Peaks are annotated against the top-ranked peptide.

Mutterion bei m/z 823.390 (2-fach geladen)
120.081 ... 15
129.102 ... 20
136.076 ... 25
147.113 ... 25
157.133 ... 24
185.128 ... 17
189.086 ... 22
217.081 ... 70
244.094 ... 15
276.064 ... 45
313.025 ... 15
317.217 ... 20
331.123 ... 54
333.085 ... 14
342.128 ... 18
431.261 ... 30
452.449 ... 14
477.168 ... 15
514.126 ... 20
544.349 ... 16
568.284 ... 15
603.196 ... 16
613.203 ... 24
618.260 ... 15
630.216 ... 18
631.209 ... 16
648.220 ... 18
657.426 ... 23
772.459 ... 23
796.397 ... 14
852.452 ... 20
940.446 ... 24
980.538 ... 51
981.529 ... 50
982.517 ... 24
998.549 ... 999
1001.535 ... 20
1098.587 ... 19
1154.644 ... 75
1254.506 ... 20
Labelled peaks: 129.10 = y(1)-H2O+ | 147.11 = y(1)+ | 189.09 = a(2)+ | 217.08 = b(2)+ | 276.06 = internal N(+0.98)C(+57.02) | 317.22 = y(3)+ | 333.09 = internal N(+0.98)C(+57.02)G | 342.13 = internal PED | 431.26 = y(4)+ | 544.35 = y(5)+ | 630.22 = b(6)-H2O+ | 631.21 = b(6)-NH3+ | 648.22 = b(6)+ | 657.43 = y(6)+ | 772.46 = y(7)+ | 980.54 = y(9)-H2O+ | 981.53 = y(9)-NH3+ | 998.55 = y(9)+ | 1154.64 = y(11)+
Best match: SEN(+0.98)C(+57.02)GVPEDLLNGLK
Match probability: 98%
Formula: C68H112N18O27S; Monoisotopic mass: 1644.7665 Da; Intensity explained: 79%; Protein: Tetratricopeptide repeat protein 1 (TTC1, Q99614); Protein positions: 5-19; Organism: Homo sapiens; Residues whose order the peaks leave open: S1-E2, N3-C4, G5-V6, P7-E8, G13-L14

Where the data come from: The sample originates from Homo sapiens. The protease here was trypsin. The method of fragmentation was HCD.